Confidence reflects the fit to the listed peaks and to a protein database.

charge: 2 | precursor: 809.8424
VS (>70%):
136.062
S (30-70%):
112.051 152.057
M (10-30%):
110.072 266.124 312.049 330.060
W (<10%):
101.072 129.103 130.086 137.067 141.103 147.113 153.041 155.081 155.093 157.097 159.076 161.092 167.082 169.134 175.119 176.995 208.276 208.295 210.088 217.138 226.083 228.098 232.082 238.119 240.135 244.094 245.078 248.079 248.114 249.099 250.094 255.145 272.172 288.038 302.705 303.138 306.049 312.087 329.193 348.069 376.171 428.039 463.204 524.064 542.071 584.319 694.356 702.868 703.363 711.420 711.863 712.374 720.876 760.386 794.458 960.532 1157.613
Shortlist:
- HQQS(+79.97)PS(+79.97)PLPSAGPR (prob. 99%)
Modified residues: phosphorylation on S4 and phosphorylation on S6 | Calculated mass: 1617.6702 Da | Bond coverage: 6 of 13 | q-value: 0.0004 | Source protein: Anucleate primary sterigmata protein B (NCU17239, V5IMM0) | Protein's organism: Neurospora crassa | Order not shown by the fragments: H1-Q2, Q3-S6, P7-L8, P9-A11
Explained peaks:
175.119 y1
272.172 y2
329.193 y3
584.319 y6
794.458 y8
266.124 b2
255.145 y2-NH3
960.532 y10-H3PO4
248.114 b2-H2O
249.099 b2-NH3
376.171 b3-H2O
463.204 b4-H3PO4
101.072 imm(Q)
110.072 imm(H)

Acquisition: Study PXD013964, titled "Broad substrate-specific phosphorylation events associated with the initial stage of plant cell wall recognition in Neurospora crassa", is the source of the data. The sample is from Neurospora crassa. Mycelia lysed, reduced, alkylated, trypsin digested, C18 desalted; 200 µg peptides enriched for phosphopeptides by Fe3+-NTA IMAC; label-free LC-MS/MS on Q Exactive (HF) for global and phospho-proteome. Recorded for this sample: strain: FGSC 2489; genotype: wild type; medium: Vogel's salts, pre-grown on 2% sucrose; treatment: glucomannodextrins; dose: 2 mM; time: 2 minute; extract: IMAC phosphopeptide enrichment. Enzyme used for proteolysis: trypsin.